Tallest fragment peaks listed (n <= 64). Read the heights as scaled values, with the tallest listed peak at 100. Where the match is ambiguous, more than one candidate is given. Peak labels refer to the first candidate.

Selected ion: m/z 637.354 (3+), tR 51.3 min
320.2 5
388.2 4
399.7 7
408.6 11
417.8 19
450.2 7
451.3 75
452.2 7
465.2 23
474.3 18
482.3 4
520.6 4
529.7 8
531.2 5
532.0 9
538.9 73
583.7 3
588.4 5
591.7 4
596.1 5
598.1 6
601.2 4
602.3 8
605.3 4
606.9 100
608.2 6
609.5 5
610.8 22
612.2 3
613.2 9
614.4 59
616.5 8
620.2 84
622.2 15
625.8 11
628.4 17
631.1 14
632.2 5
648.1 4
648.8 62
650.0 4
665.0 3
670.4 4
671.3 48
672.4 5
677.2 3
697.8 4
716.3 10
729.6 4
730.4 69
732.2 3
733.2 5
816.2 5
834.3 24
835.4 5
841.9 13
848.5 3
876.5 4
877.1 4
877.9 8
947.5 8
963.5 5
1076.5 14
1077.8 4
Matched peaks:
mz,ion
620.2,b8++
451.3,y1+
538.9,y6++ or b7++
730.4,b10++
648.8,b9++
614.4,y2+
671.3,y3+
834.3,y4+ or b5+
465.2,b6-H2O++
417.8,b5++ or y4++
474.3,b6++
1076.5,y6+ or b7+
408.6,b5-H2O++
716.3,b4-NH3+
947.5,b6+
452.2,y1+ isotope
672.4,y3+ isotope
963.5,y5+
482.3,y5++
Possible identities: {"[TMTpro]-AQQTTLEYGYK[TMTpro]": 0.99}
Modified residues: a TMTpro tag on the N-terminus and a TMTpro tag on K11
Formula: C74[13C]14H138N16[15N]4O26
Theoretical neutral mass: 1909.0442 Da
Matched intensity: 62%
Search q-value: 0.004
Protein: Titin (TTN, Q8WZ42)
Residues: 728-738
Protein's organism: Homo sapiens

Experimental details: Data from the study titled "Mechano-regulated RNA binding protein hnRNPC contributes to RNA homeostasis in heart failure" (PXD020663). Species: Homo sapiens. Proteins were subjected to digestion with trypsin. Instrument: Orbitrap Fusion Lumos (fragmentation by CID). Low-resolution MS/MS; allow 0.5 m/z on fragment masses.